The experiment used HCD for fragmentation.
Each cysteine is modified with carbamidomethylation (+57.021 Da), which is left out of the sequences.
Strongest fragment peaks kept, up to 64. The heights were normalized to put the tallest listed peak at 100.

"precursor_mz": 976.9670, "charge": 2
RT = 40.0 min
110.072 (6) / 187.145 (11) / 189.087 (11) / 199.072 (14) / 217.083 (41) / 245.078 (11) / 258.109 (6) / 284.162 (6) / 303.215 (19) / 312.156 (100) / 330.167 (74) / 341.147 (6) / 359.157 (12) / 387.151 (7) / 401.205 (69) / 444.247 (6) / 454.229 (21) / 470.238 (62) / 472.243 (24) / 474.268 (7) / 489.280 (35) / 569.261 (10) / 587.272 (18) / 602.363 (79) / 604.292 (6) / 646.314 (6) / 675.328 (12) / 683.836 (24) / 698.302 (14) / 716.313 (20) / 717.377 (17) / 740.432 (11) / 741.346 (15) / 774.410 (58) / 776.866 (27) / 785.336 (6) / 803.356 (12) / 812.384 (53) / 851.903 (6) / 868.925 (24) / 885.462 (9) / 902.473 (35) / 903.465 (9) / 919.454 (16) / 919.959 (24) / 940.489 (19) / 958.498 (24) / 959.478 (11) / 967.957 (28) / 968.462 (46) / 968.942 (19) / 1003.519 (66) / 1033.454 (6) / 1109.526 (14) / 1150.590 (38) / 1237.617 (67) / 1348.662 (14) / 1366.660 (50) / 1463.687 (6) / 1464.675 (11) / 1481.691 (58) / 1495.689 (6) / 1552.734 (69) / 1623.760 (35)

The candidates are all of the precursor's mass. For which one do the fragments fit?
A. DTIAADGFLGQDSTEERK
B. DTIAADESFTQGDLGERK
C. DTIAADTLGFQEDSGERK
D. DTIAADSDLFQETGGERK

It is B, DTIAADESFTQGDLGERK. For the b and y ions, the match counts are 16 for A, 26 for B, 18 for C and 18 for D.

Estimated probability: 0.99
Peak annotations:
303.215	y2
489.280	y4
602.363	y5
774.410	y7
902.473	y8
1003.519	y9
1150.590	y10
1237.617	y11
1366.660	y12
683.836	y12^2+
1481.691	y13
741.346	y13^2+
1552.734	y14
776.866	y14^2+
1623.760	y15
812.384	y15^2+
868.925	y16^2+
919.454	y17^2+
217.083	b2
330.167	b3
401.205	b4
472.243	b5
587.272	b6
716.313	b7
803.356	b8
1464.675	b14
1348.662	y12-H2O
675.328	y12-NH3^2+
1463.687	y13-H2O
199.072	b2-H2O
312.156	b3-H2O
454.229	b5-H2O
569.261	b6-H2O
698.302	b7-H2O
785.336	b8-H2O
1033.454	b10-H2O
189.087	a2
444.247	a5
967.957	prec-H2O^2+
968.462	prec-NH3^2+
245.078	internal DE
258.109	internal AAD
387.151	internal AADE
919.959	y17^2+ iso1